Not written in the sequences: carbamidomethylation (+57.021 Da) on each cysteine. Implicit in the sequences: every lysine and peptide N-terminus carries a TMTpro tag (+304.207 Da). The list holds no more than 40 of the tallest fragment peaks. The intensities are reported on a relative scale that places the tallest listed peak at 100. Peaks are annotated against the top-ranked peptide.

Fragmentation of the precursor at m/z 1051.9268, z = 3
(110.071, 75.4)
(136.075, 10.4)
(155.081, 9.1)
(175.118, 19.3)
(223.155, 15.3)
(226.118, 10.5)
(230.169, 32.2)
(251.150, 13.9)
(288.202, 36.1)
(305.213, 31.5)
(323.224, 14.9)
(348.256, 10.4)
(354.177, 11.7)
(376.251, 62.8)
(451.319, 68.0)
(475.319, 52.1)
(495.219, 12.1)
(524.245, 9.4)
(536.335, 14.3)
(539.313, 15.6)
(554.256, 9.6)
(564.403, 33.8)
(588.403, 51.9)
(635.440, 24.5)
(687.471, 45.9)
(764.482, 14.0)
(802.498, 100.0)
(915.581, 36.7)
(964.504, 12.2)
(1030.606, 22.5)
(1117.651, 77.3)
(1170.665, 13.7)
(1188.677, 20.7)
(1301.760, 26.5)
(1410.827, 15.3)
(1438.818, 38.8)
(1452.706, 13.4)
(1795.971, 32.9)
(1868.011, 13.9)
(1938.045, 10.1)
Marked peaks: 802.50 b5, 1117.65 y8, 110.07 Imm-H, 451.32 y1, 376.25 b1, 475.32 b2, 588.40 b3, 687.47 b4, 1438.82 b11, 915.58 b6, 564.40 y2, 1795.97 b14, 305.21 whole tag, 1301.76 b10, 635.44 y3, 1030.61 b7, 1188.68 b9, 1410.83 a11, 223.16 internal-LH-CO, 764.48 y4, 251.15 internal-LH, 1170.67 b9-H2O, 495.22 internal-HIED, 354.18 internal-PGAQ, 226.12 internal-PGA, 348.26 a1, 1938.05 b16, 554.26 internal-PGAQEA, 155.08 internal-PG
Candidates, best first:
  AVLVDLN[Deamidated]GTLHIEDAAVPGAQEALK (prob. 99%)
Calculated monoisotopic mass: 3152.7578 Da
Cleavages seen: 17 of 24
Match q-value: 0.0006
Protein match: Haloacid dehalogenase-like hydrolase domain-containing protein 2 (Hdhd2, Q3UGR5)
Protein positions: 9-33
Precursor neutral mass: 3152.759 Da

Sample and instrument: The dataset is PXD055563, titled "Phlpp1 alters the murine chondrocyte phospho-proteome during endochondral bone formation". The sample analysed here came from Mus musculus. The sample: material: chondrocytes; extract: total protein (unenriched); fraction: 01. Digestion was done with trypsin. MS instrument: Orbitrap Fusion Lumos.